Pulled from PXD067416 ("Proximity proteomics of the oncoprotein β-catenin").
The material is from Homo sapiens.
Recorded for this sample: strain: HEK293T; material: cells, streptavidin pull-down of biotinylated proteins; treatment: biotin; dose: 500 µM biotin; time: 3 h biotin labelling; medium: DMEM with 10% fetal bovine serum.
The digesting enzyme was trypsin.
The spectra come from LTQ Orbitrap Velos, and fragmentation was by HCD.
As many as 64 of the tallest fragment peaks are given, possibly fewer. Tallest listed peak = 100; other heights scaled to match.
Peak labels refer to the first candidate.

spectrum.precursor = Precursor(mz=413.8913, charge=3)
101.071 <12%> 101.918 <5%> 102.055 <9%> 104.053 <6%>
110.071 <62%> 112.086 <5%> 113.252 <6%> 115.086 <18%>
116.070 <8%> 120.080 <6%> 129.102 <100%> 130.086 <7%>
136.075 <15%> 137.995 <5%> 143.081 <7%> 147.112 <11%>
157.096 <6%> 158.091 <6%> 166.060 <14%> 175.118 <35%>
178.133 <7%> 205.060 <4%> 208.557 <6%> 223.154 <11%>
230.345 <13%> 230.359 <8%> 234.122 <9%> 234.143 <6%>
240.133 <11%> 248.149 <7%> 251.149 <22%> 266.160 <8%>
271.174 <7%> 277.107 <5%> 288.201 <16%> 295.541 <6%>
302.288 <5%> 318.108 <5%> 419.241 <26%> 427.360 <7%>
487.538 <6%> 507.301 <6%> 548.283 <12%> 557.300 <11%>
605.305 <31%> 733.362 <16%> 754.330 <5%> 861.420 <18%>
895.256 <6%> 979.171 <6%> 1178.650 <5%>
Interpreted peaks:
175.118  y1+ +R
288.201  y2+ +L
419.241  y3+ +M
548.283  y4+ +E
605.305  y5+ +G
733.362  y6+ +Q
861.420  y7+ +Q
251.149  b2+ +LH
507.301  b4+ +KQ
158.091  y1-NH3+
271.174  y2-NH3+
223.154  a2+
266.160  int. HK
318.108  int. GEM
101.071  imm Q
102.055  imm E
104.053  imm M
110.071  imm H
112.086  imm R-NH3
Plausible peptides:
- LHKQQGEMLR (99%)
PTMs: none; Formula: C52H90N18O15S; Monoisotopic mass: 1238.6554 Da; Mass error: -2.7 ppm; Share of listed intensity explained: 48%; Cleavages seen: 8 of 9; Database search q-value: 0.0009; Source protein: Zinc finger protein 318 (ZNF318, Q5VUA4); Protein positions: 919-928